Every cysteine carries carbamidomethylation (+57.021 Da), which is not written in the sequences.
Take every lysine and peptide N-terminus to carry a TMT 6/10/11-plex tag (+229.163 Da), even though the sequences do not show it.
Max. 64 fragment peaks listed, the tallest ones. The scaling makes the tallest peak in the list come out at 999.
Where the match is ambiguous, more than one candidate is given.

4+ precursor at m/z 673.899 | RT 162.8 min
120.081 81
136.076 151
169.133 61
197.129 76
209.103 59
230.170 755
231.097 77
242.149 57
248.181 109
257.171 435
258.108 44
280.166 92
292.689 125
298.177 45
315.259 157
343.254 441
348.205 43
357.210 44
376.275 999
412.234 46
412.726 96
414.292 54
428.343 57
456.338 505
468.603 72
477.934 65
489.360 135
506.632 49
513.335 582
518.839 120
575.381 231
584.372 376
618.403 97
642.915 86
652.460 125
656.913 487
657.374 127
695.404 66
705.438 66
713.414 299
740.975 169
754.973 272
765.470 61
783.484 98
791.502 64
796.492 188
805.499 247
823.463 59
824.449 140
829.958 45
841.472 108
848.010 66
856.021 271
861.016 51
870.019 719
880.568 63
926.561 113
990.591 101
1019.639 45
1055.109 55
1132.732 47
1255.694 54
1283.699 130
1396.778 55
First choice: LLPVLDRIYPVTEIQEAHK [0.99]
Modified residues: only the fixed ones | Molecular formula: C119[13C]8H208N28[15N]2O33 | Calculated monoisotopic mass: 2691.5729 Da | Explained intensity: 83% | Bonds covered: 16 of 18 | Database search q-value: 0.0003 | Taxon: Homo sapiens | Measured neutral mass: 2691.567 Da | Order not fixed by the main ion series: P3-V4, L5-D6
Fragment matches:
376.28: y1
230.17: cleaved tag
870.02: b13^2
513.34: y2
456.34: b2
656.91: b9^2
343.25: b1
257.17: y2^2
584.37: y3
713.41: y4
754.97: b11^2
805.50: b12^2
575.38: b8^2
796.49: b12-H2O^2
315.26: a1
136.08: Y immonium
824.45: y5-NH3
292.69: y3^2
652.46: b4
518.84: b7^2
926.56: b14^2
841.47: y5
990.59: b15^2
412.73: y5-NH3^2
280.17: PVT-H2O internal
231.10: TE internal
197.13: PV internal
695.40: y4-H2O
705.44: b10^2
880.57: b6
169.13: PV-CO internal
823.46: y5-H2O
209.10: AH internal
428.34: a2
242.15: IQ internal
1055.11: b16^2
861.02: b13-H2O^2
1132.73: b8-NH3
412.23: y5-H2O^2
1019.64: b7-NH3
298.18: PVT internal
258.11: QE internal
357.21: y4^2
348.21: y4-H2O^2

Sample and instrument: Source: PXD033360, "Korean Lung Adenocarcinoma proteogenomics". The sample comes from Homo sapiens. Sample conditions: material: lung tissue; clinical group: never-smoker lung adenocarcinoma without EGFR or ALK alteration; extract: tryptic peptides, high-pH reversed-phase fraction, global proteome; fraction: 20. The peptides come from proteins digested with trypsin. MS/MS on Q Exactive, fragmentation by HCD.